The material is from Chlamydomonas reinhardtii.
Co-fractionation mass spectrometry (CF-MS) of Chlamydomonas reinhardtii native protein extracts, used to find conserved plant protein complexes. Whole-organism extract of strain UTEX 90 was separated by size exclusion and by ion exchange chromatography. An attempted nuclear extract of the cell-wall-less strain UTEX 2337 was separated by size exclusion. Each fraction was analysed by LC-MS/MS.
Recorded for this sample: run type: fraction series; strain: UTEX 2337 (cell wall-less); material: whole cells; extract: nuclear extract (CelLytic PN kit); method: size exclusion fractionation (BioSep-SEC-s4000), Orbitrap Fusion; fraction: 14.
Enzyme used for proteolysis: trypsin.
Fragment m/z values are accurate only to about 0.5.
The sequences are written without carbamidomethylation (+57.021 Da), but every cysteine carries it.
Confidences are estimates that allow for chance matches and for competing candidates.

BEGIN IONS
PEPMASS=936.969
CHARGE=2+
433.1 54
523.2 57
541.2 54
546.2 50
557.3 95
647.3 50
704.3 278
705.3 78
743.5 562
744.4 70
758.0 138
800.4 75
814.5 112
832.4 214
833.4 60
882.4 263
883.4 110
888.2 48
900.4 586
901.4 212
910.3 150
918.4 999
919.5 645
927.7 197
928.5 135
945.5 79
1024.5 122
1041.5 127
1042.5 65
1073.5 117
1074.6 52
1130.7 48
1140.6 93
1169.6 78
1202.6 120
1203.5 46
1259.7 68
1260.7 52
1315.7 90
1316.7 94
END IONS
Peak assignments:
m/z 433.1: y3
m/z 546.2: y4
m/z 647.3: y5
m/z 704.3: y6
m/z 832.4: y7
m/z 945.5: y8
m/z 1073.5: y9
m/z 1202.6: y10
m/z 1315.7: y11
m/z 800.4: b7
m/z 1041.5: b9
m/z 1169.6: b10
m/z 814.5: y7-H2O
m/z 541.2: b5-NH3
m/z 1024.5: b9-NH3
m/z 900.4: a8
m/z 705.3: y6 isotope
m/z 833.4: y7 isotope
m/z 1042.5: b9 isotope
m/z 1074.6: y9 isotope
m/z 1203.5: y10 isotope
m/z 1316.7: y11 isotope
Proposed peptide: QAQTELEQLQGTLEER
Estimated probability: 99%
Molecular formula: C77H129N23O31; Calculated mass: 1871.9225 Da; Cleavages seen: 9 of 15; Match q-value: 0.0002; Protein match: Uncharacterized protein (CHLRE_17g720450v5, A0A2K3CQA7); Position in protein: 275-290; Taxon: Chlamydomonas reinhardtii; Neutral mass: 1871.923 Da; Residues the ladder does not order: Q1-E5, E14-R16